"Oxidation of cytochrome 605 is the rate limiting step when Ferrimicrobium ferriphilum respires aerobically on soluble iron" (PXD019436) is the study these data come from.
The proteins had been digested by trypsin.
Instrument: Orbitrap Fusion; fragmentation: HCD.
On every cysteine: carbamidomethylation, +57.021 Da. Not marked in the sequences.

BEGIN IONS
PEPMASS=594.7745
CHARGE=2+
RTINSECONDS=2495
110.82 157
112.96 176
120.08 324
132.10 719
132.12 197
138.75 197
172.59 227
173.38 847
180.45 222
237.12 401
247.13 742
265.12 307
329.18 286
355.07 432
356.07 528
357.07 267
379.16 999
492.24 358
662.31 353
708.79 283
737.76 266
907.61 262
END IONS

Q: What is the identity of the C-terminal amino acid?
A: The residue is leucine or isoleucine (L/I).

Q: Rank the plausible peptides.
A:
#1 TYNLTSFDDL [99%]

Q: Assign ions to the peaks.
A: 120.08 -> immonium F | 132.10 -> y1 | 237.12 -> a2 | 247.13 -> y2 | 265.12 -> b2 | 329.18 -> int. NLT | 379.16 -> b3 | 492.24 -> b4 | 662.31 -> b6-H2O

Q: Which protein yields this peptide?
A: Neutral endopeptidase (pepO, A0A0D8FS07), residues 218 to 227.

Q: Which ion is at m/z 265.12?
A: m/z 265.12, ion b2, the first 2 residues (TY), charge 1+.

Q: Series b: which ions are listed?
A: b2, b3 and b4.

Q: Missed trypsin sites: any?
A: No site was missed.